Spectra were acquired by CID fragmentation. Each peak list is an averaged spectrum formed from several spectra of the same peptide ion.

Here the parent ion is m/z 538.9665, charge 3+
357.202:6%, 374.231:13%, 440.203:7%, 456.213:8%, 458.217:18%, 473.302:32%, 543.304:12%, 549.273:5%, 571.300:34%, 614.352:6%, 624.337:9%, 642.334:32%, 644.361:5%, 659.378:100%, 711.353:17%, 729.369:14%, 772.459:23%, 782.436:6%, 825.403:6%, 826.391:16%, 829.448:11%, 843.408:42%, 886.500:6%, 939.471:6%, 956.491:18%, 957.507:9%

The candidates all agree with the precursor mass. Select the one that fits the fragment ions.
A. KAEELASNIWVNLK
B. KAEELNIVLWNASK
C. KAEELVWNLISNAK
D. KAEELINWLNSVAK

The answer is A, KAEELASNIWVNLK.

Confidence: high, 99%
Labelled peaks:
  374.23 y3
  440.20 b4-H2O
  458.22 b4
  473.30 y4
  543.30 a5
  571.30 b5
  642.33 b6
  659.38 y5
  711.35 b7-H2O
  729.37 b7
  772.46 y6
  825.40 b8-H2O
  843.41 b8
  886.50 y7
  939.47 b9-NH3
  956.49 b9
  957.51 b9 isotope